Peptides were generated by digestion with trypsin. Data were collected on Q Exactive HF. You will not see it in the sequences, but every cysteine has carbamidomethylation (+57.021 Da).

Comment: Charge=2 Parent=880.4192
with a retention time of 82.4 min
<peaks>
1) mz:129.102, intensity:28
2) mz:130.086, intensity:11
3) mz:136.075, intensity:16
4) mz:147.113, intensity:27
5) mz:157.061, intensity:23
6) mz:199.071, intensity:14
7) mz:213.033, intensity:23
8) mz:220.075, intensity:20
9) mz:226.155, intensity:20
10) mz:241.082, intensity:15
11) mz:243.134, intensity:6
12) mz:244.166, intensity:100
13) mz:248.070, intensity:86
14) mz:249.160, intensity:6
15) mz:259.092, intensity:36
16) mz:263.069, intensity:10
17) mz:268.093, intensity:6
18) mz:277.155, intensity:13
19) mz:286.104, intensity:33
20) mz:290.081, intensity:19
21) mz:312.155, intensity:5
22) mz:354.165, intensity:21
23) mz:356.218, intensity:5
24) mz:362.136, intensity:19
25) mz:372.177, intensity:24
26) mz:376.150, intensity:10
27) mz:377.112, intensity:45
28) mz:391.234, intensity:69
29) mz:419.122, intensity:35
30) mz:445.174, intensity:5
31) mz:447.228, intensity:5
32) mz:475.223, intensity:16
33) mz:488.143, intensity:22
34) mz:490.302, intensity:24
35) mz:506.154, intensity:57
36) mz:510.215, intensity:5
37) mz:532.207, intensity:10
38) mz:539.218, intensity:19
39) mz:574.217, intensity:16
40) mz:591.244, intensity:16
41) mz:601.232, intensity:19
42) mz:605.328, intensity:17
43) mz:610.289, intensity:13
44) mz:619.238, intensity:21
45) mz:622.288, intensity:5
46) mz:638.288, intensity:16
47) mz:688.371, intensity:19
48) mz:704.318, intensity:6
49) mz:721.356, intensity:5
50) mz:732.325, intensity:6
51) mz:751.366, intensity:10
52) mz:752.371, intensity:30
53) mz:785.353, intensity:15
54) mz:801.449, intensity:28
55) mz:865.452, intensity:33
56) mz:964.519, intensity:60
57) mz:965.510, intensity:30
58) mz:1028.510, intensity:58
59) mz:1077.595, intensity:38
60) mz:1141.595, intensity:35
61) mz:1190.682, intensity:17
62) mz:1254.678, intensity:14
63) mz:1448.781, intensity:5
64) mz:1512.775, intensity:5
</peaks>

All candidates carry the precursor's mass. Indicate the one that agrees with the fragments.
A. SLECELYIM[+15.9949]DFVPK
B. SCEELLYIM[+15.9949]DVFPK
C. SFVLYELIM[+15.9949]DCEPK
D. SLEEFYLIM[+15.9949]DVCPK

Option B: SCEELLYIM[+15.9949]DVFPK. Count the b and y ions that match: 10 for A, 16 for B, 2 for C and 2 for D.

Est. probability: 99%
Fragment annotation: 147.113 is y_1 | 244.166 is y_2 | 391.234 is y_3 | 490.302 is y_4 | 605.328 is y_5 | 752.371 is y_6 | 865.452 is y_7 | 1028.510 is y_8 | 1141.595 is y_9 | 1254.678 is y_10 | 1512.775 is y_12 | 248.070 is b_2 | 377.112 is b_3 | 506.154 is b_4 | 619.238 is b_5 | 732.325 is b_6 | 129.102 is y_1-18 | 130.086 is y_1-17 | 226.155 is y_2-18 | 688.371 is y_6-64 | 801.449 is y_7-64 | 964.519 is y_8-64 | 1077.595 is y_9-64 | 1190.682 is y_10-64 | 488.143 is b_4-18 | 601.232 is b_5-18 | 220.075 is a_2 | 591.244 is a_5 | 241.082 is internal EE-18 | 243.134 is internal EL | 249.160 is internal LY-28 | 259.092 is internal EE | 263.069 is internal M[+15.9949]D | 277.155 is internal LY | 290.081 is internal CE | 354.165 is internal EEL-18 | 356.218 is internal ELL | 362.136 is internal M[+15.9949]DV | 372.177 is internal EEL | 376.150 is internal IM[+15.9949]D | 419.122 is internal CEE | 475.223 is internal IM[+15.9949]DV | 532.207 is internal CEEL | 539.218 is internal YIM[+15.9949]D | 136.075 is imm. Y